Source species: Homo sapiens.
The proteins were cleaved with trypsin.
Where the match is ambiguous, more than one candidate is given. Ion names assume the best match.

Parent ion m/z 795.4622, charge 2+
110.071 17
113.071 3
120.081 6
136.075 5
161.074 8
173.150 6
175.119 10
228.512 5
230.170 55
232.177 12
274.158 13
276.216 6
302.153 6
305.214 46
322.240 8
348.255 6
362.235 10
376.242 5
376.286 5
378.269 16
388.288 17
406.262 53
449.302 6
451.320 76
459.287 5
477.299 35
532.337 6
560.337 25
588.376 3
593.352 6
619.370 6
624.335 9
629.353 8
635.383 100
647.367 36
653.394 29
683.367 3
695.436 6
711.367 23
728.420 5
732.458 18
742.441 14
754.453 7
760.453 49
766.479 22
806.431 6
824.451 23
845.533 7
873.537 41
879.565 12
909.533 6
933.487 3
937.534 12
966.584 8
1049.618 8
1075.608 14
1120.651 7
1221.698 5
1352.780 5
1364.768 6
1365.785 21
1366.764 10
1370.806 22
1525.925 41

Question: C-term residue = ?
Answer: K = lysine.

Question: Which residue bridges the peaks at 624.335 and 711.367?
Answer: Observed difference: 87.032. Matching residue: serine (S). Residue mass: 87.032.

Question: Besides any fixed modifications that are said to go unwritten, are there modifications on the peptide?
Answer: Yes, list a TMTpro tag on the N-terminus, oxidation on M3, oxidation on W7 and a TMTpro tag on K8.

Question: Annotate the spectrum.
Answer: 305.214 is tag ion, 378.269 is a1, 406.262 is b1, 449.302 is a2, 451.320 is y1, 459.287 is b2-H2O, 477.299 is b2, 560.337 is b3-CH4SO, 624.335 is b3, 635.383 is y2-H2O, 647.367 is b4-CH4SO, 653.394 is y2, 711.367 is b4, 760.453 is b5-CH4SO, 766.479 is y3, 824.451 is b5, 873.537 is b6-CH4SO, 879.565 is y4, 937.534 is b6, 1075.608 is b7-CH4SO

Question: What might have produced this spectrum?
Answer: [+304.2071]-TAM[+15.9949]SLLW[+15.9949]K[+304.2071]
Certainty: 90%

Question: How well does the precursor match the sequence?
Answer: A theoretical m/z of 795.4645 puts the error at -2.9 ppm.